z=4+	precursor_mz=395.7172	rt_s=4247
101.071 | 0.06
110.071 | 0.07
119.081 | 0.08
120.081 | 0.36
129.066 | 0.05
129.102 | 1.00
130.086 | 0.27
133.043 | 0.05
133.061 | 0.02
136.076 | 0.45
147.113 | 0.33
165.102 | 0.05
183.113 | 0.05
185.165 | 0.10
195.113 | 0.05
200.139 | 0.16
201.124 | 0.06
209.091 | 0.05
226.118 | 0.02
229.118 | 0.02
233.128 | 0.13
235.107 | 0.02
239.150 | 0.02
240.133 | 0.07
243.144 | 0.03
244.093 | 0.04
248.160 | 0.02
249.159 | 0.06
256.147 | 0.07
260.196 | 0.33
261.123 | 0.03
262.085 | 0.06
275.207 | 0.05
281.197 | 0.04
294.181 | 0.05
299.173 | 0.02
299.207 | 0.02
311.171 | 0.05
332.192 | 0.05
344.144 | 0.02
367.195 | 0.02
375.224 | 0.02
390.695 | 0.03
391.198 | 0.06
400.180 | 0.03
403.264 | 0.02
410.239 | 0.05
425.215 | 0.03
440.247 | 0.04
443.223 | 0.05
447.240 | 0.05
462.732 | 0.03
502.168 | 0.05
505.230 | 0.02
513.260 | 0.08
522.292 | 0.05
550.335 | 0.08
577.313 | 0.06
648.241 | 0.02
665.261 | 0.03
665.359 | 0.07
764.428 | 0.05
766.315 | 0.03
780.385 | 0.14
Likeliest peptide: AKVQPYLDDFQKK 0.99
Modifications: none
Chemical formula: C73H114N18O21
Theoretical neutral mass: 1578.8406 Da
Precursor mass error: -0.6 ppm
Backbone bonds with an ion: 9 of 12
From protein: Apolipoprotein A-I (APOA1, P02647)
Neutral mass: 1578.840 Da
Stretches of unproven order: A1-K2, Q4-Y6
Identified fragments: 147.113 is y1, 275.207 is y2, 403.264 is y3, 550.335 is y4, 665.359 is y5, 780.385 is y6, 390.695 is y6++, 447.240 is y7++, 200.139 is b2, 299.207 is b3, 129.102 is y1-H2O, 130.086 is y1-NH3, 183.113 is b2-NH3, 281.197 is b3-H2O, 410.239 is b4-NH3, 344.144 is LDD internal, 101.071 is imm(Q), 120.081 is imm(F), 136.076 is imm(Y)

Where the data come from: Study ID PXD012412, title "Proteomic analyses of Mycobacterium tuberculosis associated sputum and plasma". The study's record names Mycobacterium tuberculosis and Homo sapiens. Sample details: material: blood plasma; extract: FASP tryptic digest. For digestion, trypsin was used. Recorded with HCD fragmentation (instrument: Q Exactive).